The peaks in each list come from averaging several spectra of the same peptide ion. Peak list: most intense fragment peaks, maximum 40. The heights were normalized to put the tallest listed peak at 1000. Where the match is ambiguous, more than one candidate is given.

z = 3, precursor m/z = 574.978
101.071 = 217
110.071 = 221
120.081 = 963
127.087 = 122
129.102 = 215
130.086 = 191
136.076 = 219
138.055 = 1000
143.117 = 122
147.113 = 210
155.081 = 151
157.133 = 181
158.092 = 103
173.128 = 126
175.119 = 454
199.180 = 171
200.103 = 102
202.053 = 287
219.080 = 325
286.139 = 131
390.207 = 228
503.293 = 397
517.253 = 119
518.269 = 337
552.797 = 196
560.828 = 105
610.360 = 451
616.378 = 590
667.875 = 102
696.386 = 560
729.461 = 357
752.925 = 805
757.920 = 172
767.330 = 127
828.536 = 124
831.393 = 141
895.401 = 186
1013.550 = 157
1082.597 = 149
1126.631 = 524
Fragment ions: y1 +R (175.12) | y3 +QS (390.21) | y4 +L (503.29) | y5 +L (616.38) | y6 +L (729.46) | y7 +V (828.54) | y12++ (667.88) | y13++ +G (696.39) | y14++ +L (752.93) | b2 +AM[Oxidation] (219.08) | b8 (767.33) | b9 +Q (895.40) | y1-NH3 (158.09) | b2-CH4SO (155.08) | b9-CH4SO (831.39) | imm(Q) (101.07)
Hits: {"AM[Oxidation]LGDVAAQVLLLQSR plus a sodium ion in place of a proton (+21.982 Da), site not determined": 0.99}
From protein: Biopolymer transport protein ExbB (exbB, P0ABU7)
Position in protein: 207-222
Protein's organism: Escherichia coli

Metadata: The sample was prepared from Escherichia coli. Fragmentation mode: HCD.